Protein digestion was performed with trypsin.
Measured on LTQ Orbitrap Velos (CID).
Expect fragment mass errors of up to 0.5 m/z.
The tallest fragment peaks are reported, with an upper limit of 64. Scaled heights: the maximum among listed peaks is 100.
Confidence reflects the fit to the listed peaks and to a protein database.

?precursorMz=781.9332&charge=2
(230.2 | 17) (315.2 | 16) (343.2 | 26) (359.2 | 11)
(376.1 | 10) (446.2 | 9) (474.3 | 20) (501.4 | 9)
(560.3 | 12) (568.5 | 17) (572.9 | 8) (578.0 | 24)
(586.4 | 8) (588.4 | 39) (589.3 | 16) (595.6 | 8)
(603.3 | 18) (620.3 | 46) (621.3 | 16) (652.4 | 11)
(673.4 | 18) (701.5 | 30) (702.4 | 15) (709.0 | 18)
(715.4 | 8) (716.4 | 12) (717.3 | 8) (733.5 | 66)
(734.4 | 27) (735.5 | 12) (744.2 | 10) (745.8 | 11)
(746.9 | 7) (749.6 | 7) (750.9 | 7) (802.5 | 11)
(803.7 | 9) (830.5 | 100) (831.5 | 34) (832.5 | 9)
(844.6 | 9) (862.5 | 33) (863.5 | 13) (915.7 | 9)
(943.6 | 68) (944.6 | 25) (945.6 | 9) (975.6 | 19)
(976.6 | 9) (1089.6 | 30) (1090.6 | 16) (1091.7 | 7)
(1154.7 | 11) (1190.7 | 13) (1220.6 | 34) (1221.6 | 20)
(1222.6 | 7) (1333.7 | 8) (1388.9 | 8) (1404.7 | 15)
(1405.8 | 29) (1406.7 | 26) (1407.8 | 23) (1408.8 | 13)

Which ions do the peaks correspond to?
{"376.1": "y3 +NSR", "620.3": "y5 +PF", "733.5": "y6 +L", "862.5": "y7 +E", "975.6": "y8 +I", "1089.6": "y9 +N", "1220.6": "y10 +M", "343.2": "b1 +(+229.16)-L", "474.3": "b2 +M", "588.4": "b3 +N", "701.5": "b4 +I", "830.5": "b5 +E", "943.6": "b6 +L", "1388.9": "b10", "359.2": "y3-NH3", "603.3": "y5-NH3", "715.4": "y6-H2O", "716.4": "y6-NH3", "315.2": "a1", "673.4": "a4", "802.5": "a5", "589.3": "b3 isotope", "621.3": "y5 isotope", "702.4": "b4 isotope", "734.4": "y6 isotope", "831.5": "b5 isotope", "863.5": "y7 isotope", "944.6": "b6 isotope", "976.6": "y8 isotope", "1090.6": "y9 isotope", "1221.6": "y10 isotope"}

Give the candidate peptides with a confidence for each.
(+229.16)-LMNIELPFNSR
Match confidence: 0.99

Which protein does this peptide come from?
Uncharacterized protein (PECAL_1P17210, A0A8J2S4Y8), residues 820 to 830.